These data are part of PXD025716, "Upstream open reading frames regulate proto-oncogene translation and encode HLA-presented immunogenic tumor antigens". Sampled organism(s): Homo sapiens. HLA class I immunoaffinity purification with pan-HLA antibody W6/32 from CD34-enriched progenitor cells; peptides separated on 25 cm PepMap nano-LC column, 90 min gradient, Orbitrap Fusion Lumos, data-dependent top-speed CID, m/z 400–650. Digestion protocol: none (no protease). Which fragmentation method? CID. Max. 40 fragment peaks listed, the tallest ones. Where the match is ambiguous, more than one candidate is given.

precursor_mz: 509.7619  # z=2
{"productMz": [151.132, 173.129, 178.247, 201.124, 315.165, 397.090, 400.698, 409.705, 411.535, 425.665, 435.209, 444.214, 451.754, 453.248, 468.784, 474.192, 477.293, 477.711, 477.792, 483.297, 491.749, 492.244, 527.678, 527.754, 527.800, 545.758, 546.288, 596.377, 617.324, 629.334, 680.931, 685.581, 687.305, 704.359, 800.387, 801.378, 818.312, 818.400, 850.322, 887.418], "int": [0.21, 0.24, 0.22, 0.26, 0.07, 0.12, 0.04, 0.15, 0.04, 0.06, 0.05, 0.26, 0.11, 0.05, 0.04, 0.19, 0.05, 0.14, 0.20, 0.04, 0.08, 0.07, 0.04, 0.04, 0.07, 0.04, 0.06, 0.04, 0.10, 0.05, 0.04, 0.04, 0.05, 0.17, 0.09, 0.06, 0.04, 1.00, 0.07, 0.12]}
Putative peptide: TVNSAREEL
Estimated confidence: 99%
Alternative assignments: nothing close
Modifications: none
Molecular formula: C41H71N13O17
Calculated monoisotopic mass: 1017.5091 Da
Backbone bonds with an ion: 6 of 8
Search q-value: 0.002
Taxon: Homo sapiens
Peak annotations: a(2) (173.129); b(2) (201.124); b(3) (315.165); y(7)-H2O(2+) (400.698); y(7)(2+) (409.705); b(8)-H2O(2+) (435.209); b(8)(2+) (444.214); y(4) (546.288); y(5) (617.324); b(6) (629.334); y(6) (704.359); y(7)-H2O (800.387); y(7)-NH3 (801.378); y(7) (818.400); b(8) (887.418)